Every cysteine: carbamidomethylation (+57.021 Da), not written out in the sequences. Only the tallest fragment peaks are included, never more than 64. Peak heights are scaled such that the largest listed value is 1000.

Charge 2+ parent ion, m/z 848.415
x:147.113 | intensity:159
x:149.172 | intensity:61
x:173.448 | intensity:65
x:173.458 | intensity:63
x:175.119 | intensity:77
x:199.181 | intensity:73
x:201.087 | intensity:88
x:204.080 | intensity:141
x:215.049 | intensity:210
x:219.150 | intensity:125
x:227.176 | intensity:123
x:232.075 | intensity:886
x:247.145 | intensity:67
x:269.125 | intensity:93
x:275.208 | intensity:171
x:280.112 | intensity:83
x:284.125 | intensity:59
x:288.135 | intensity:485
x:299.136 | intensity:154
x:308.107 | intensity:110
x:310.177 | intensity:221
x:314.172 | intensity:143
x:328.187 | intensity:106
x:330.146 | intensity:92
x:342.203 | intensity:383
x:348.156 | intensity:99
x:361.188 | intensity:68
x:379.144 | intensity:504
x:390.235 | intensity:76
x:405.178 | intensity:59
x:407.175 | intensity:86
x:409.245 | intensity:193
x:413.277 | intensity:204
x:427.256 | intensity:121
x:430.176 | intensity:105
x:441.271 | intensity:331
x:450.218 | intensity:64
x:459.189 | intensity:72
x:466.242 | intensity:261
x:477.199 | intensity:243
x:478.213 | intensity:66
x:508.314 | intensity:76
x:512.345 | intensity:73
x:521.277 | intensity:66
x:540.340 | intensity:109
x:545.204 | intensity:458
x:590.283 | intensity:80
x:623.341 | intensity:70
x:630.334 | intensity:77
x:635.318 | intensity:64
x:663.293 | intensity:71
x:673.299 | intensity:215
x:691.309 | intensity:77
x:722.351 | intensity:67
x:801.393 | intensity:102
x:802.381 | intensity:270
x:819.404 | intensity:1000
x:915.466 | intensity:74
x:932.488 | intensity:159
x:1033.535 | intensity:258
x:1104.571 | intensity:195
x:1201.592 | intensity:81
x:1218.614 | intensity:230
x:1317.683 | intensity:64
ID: ACFVNATLPSNMDKK (firm)
Intensity explained: 58%; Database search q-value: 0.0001; Protein's organism: Fusobacterium nucleatum; Observed mass: 1694.815 Da; Order not shown by the fragments: A1-C2
Marked peaks:
ion	m/z
y7	819.404
b2	232.075
b3	379.144
PSNMD internal	545.204
y7-NH3	802.381
y9	1033.535
y11	1218.614
PSNMDK internal	673.299
y10	1104.571
y2	275.208
y8	932.488
y1	147.113
PSN internal	299.136
a2	204.080
FV-CO internal	219.150
CF internal	308.107
PSNM internal	430.176
y7-H2O	801.393
CFV internal	407.175
CF-CO internal	280.112
y11-NH3	1201.592
y3	390.235
y8-NH3	915.466
b6	663.293
FVN internal	361.188
y6	722.351
FV internal	247.145
b4	478.213
y4	521.277
y5	635.318
y12	1317.683
a4	450.218

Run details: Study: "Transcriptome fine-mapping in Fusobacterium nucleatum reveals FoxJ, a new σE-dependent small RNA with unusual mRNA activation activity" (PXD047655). organism=Fusobacterium nucleatum subsp. nucleatum ATCC 23726. The sample: strain: ATCC 23726; material: cells; genome: NZ_CP028109.1. Proteins were subjected to digestion with trypsin. Acquisition: HCD on Orbitrap Fusion.